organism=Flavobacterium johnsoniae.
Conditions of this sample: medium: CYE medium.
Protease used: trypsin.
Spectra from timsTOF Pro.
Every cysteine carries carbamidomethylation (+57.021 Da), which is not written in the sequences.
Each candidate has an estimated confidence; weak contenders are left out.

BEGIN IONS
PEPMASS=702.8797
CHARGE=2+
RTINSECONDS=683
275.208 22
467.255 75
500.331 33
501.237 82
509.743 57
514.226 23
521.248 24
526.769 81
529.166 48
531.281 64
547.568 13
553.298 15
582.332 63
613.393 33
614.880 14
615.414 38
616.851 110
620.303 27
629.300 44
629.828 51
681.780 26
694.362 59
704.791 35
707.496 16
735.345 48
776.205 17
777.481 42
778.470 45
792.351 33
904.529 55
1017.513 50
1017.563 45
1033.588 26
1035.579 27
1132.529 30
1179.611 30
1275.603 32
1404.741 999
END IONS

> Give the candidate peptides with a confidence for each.
  GDAKEQYPQIKK, near certain, 99%

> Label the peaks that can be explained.
275.208 y2, 501.237 b5, 613.393 y5, 616.851 y10^2+, 629.300 b6, 629.828 b11^2+, 694.362 precursor-NH3^2+, 792.351 b7, 904.529 y7, 1033.588 y8

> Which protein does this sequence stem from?
Biopolymer transporter ExbD (BKM63_03815, A0A1J7CP45), residues 173 to 184.

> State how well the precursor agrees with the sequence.
From the calculated m/z, 702.8777, an error of +2.8 ppm follows.

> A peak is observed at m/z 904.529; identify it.
m/z 904.529 is due to y7, that is, the last 7 residues (QYPQIKK), charge 1+.

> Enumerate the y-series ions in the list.
y2, y5, y7, y8 and y10.